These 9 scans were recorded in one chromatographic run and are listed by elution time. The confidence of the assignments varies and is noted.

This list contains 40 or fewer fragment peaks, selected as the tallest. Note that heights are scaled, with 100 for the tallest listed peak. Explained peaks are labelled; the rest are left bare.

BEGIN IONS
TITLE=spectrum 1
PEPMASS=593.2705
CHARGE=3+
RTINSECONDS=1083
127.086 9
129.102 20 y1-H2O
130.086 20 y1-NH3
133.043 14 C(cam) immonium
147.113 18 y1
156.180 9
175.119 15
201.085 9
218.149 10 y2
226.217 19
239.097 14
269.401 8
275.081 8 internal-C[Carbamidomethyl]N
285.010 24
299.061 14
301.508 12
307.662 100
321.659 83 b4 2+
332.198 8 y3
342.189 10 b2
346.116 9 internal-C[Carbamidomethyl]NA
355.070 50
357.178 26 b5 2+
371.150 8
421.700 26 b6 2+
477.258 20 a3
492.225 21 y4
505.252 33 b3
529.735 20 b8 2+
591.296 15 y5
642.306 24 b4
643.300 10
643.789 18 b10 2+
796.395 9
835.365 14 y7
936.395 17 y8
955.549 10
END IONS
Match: [Carbamidomethyl]-RQYHAETDEVC[Carbamidomethyl]NAK
Estimated probability: 70%
Neutral mass: 1776.790 Da

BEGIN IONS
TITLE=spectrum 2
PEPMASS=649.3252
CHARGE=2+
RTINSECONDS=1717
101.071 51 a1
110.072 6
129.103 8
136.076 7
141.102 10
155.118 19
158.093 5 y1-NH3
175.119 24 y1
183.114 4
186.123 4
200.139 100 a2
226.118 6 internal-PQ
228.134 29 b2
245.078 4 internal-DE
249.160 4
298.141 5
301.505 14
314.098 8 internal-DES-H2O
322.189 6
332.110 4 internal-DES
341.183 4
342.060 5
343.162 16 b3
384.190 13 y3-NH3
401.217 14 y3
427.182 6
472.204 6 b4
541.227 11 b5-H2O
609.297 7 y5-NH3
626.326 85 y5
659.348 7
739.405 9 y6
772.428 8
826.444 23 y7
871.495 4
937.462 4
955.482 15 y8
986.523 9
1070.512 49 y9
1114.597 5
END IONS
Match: [Carbamidomethyl]-AVDESIPQPER
Estimated probability: 70%
Neutral mass: 1296.636 Da

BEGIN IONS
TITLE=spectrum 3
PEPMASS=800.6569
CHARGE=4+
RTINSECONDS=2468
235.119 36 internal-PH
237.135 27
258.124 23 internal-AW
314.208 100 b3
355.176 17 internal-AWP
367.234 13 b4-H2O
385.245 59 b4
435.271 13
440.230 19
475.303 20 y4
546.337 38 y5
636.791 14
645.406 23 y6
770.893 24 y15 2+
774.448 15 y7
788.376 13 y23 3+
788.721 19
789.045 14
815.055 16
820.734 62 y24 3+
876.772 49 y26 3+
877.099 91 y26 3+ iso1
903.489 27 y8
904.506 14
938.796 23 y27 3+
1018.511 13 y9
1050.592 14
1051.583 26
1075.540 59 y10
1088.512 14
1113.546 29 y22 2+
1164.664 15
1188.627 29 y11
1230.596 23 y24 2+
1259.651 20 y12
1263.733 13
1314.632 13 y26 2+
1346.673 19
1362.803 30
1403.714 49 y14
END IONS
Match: SIIAWPAPHAQNTEAAHGSALGDEEVAATKR picked at isotope +1
Estimated probability: 98%
Calculated mass: 3197.5854 Da
Cleavages seen: 17 of 30
Neutral mass: 3198.598 Da (M+1 peak)

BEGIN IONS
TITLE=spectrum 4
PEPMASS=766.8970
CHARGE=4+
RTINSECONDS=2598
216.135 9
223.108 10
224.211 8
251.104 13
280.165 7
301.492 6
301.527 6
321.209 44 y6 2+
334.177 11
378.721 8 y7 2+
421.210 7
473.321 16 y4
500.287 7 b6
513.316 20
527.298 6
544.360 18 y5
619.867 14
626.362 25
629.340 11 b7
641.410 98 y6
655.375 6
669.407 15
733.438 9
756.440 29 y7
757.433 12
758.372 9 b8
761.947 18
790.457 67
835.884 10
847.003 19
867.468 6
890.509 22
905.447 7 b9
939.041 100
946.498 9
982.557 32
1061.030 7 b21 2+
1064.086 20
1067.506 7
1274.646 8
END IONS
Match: AAASKAEEFTTGGFRPVIGDDSVDPAAVRK picked at isotope +2
Estimated probability: 90%
Calculated mass: 3061.5469 Da
Cleavages seen: 9 of 29
Neutral mass: 3063.559 Da (M+2 peak)

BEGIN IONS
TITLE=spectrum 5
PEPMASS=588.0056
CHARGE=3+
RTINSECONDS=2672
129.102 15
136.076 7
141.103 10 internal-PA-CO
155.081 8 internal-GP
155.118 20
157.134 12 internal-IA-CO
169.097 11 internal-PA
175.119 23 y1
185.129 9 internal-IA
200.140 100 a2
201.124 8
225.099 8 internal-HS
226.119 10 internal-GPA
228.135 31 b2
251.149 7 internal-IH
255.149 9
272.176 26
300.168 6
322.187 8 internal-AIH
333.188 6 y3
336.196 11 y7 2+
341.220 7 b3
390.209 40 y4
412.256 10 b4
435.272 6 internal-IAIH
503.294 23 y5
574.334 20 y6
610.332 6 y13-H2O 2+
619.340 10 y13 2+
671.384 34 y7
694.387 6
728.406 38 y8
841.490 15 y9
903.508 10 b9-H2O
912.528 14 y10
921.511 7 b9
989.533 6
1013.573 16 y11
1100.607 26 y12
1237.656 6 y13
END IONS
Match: [Carbamidomethyl]-AVIAIHSTALGPALGGTR
Estimated probability: 70%
Neutral mass: 1760.995 Da

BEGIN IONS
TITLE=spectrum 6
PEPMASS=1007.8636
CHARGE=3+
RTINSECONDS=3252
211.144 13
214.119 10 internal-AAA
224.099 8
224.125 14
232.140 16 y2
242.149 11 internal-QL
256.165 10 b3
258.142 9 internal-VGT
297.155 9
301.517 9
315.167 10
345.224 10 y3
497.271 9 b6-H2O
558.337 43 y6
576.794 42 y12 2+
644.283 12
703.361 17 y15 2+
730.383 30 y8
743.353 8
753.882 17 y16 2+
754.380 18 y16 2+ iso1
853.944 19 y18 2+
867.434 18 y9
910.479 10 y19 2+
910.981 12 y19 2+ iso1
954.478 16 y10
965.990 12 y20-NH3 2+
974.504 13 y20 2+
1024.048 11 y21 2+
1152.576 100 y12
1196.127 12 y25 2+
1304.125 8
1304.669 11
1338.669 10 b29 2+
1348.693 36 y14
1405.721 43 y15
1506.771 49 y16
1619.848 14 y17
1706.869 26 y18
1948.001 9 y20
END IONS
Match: GVVGTTDGSSLVQLSITGPVPTSHGDAAALGR picked at isotope +1
Estimated probability: 99%
Calculated mass: 3019.5574 Da
Cleavages seen: 17 of 31
Neutral mass: 3020.569 Da (M+1 peak)

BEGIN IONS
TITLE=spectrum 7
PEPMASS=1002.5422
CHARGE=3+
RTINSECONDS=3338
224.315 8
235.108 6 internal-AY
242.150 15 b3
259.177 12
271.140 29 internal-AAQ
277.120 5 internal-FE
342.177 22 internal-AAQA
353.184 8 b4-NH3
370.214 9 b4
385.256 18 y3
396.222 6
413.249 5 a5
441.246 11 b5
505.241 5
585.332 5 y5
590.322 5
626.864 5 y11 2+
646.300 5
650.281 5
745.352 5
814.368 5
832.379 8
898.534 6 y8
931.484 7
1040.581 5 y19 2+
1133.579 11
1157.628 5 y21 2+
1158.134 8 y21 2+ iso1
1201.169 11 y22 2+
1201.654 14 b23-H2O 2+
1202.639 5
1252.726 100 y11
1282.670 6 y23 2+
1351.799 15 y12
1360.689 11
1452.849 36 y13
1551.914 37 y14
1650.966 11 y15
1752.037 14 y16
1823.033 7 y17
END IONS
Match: VAAQAYSSFEQATVVTVPKETVLAEPIR picked at isotope +1
Estimated probability: 99%
Calculated mass: 3003.5917 Da
Cleavages seen: 16 of 27
Neutral mass: 3004.605 Da (M+1 peak)

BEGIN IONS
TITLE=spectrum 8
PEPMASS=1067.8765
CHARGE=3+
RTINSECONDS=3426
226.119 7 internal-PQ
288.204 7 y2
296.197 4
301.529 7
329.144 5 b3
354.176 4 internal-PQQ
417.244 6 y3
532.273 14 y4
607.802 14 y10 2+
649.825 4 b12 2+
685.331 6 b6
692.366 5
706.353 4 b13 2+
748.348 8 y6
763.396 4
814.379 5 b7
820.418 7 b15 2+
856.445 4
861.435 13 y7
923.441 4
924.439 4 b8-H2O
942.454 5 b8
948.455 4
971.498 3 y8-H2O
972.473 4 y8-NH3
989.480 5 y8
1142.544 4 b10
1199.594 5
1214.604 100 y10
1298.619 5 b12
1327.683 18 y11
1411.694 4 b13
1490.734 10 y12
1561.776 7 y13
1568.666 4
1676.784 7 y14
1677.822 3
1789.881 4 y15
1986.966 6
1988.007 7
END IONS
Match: AEQAEREKAEGVILDAYLPQQLTDDELR picked at isotope +1
Estimated probability: 99%
Calculated mass: 3199.5997 Da
Cleavages seen: 18 of 27
Neutral mass: 3200.608 Da (M+1 peak)

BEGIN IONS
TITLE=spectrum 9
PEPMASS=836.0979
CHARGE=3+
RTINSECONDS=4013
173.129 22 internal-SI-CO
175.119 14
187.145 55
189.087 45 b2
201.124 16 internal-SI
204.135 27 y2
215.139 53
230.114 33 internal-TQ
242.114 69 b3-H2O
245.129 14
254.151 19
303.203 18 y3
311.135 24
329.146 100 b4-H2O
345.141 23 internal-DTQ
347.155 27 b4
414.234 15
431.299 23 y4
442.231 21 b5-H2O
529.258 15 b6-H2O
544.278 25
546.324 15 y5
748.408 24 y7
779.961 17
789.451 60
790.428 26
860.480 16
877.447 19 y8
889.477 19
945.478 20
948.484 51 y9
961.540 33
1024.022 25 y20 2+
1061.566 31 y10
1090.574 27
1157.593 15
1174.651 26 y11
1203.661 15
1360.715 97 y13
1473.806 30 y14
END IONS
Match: STASISAADTQIGELIAEAMDKVGK
Estimated probability: 99%
Calculated mass: 2505.2632 Da
Cleavages seen: 14 of 24
Neutral mass: 2505.272 Da
Termini: one end was not made by the enzyme

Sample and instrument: Source organism: Streptomyces peucetius subsp. caesius. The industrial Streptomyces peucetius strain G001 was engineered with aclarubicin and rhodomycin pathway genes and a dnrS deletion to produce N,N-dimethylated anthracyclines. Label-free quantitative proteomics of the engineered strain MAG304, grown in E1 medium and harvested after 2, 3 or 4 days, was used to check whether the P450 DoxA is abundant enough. Protease used: trypsin. Spectra were acquired by HCD fragmentation; the instrument was Q Exactive HF.